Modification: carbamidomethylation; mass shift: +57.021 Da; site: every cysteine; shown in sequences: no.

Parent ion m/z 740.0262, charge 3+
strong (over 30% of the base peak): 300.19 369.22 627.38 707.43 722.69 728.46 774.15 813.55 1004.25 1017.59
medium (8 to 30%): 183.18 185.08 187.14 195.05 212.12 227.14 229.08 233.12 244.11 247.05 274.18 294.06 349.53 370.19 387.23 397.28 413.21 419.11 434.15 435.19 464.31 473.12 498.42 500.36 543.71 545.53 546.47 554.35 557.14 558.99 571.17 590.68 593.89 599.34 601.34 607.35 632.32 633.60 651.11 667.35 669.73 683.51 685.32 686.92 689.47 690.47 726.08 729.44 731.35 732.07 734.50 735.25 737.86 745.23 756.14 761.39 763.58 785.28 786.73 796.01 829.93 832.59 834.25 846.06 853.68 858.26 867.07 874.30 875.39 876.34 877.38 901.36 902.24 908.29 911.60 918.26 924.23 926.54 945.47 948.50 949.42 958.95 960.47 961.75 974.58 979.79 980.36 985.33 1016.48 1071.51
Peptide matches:
  ALQSGQCAGAALDVFTEEPPR isolated at M+1 [very likely]
  KEASSPSSANPASETLQSPSSR [long shot]
The fragments do not clearly separate these candidates.
Molecular formula: C94H149N27O33S | Calculated monoisotopic mass: 2216.0532 Da | Cleavages seen: 7 of 20
Identified fragments for the first candidate:
185.08  b2
369.22  y3
498.42  y4
627.38  y5
728.46  y6
729.44  y6 iso1
745.23  b7 or b15 2+
796.01  b16 2+
875.39  y7
974.58  y8

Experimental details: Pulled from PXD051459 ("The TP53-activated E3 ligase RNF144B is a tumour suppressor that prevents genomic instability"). Organism(s): Mus musculus. The sample: material: oncogene-expressing (E1A, HRas G12V) mouse embryonic fibroblasts; genotype: control shRNA (Renilla); medium: DMEM with 10% FBS. Digestion of the proteins employed trypsin. The instrument was Orbitrap Eclipse, and the fragmentation method was HCD. Fragments were measured at unit resolution, so match them within 0.5 m/z.